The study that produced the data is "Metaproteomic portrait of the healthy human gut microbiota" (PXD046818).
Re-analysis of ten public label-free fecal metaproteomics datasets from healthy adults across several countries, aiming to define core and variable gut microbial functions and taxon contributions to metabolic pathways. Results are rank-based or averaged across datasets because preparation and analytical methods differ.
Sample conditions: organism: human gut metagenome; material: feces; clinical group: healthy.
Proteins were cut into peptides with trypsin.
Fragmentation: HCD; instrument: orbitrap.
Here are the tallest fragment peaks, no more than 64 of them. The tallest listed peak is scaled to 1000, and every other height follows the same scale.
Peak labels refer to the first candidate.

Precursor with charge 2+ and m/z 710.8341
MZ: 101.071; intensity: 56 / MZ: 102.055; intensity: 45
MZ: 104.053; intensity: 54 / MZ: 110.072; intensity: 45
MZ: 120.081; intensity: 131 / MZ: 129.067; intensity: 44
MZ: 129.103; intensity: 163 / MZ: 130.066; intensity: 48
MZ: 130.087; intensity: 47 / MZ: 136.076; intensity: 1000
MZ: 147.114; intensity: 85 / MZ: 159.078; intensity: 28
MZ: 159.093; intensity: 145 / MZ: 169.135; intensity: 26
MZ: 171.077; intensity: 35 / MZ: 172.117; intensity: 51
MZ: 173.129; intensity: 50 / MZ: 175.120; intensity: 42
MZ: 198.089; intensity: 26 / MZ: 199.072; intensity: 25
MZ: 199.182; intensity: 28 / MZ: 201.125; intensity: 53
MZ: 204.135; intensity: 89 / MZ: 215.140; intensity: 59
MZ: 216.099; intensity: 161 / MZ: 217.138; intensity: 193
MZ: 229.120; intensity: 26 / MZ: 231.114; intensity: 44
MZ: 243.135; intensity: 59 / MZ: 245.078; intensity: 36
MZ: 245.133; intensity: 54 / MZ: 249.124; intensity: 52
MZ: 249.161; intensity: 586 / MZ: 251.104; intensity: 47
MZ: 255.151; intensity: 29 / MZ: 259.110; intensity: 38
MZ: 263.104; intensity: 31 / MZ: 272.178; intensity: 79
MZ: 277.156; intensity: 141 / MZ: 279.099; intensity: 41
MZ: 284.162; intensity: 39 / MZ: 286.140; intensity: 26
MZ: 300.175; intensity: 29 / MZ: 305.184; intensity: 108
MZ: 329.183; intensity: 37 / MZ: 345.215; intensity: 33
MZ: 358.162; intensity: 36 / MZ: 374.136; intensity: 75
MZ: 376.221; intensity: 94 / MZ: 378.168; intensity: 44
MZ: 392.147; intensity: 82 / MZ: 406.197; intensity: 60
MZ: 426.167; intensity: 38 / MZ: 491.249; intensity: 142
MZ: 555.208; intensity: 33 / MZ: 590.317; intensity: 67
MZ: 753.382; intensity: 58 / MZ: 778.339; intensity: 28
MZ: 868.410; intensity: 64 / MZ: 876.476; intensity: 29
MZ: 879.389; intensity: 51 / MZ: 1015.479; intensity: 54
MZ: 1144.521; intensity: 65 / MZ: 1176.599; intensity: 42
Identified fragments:
m/z 102.055: imm(E)
m/z 120.081: imm(F)
m/z 129.103: y1-H2O
m/z 130.087: y1-NH3
m/z 136.076: imm(Y)
m/z 147.114: y1
m/z 159.078: internal TG
m/z 204.135: y2
m/z 215.140: internal IE-CO
m/z 243.135: internal IE
m/z 249.161: a2
m/z 251.104: internal DY-CO
m/z 263.104: internal FD
m/z 277.156: b2
m/z 279.099: internal DY
m/z 286.140: internal VDA
m/z 305.184: y3
m/z 374.136: internal EFD-H2O
m/z 376.221: y4
m/z 378.168: internal DYV
m/z 392.147: internal EFD
m/z 406.197: b3
m/z 426.167: internal FDY
m/z 491.249: y5
m/z 555.208: internal EFDY
m/z 590.317: y6
m/z 753.382: y7
m/z 868.410: y8
m/z 1015.479: y9
m/z 1144.521: y10
Call: YIEFDYVDATGK
Match probability: 0.99
Modifications: none | Error: -1.5 ppm | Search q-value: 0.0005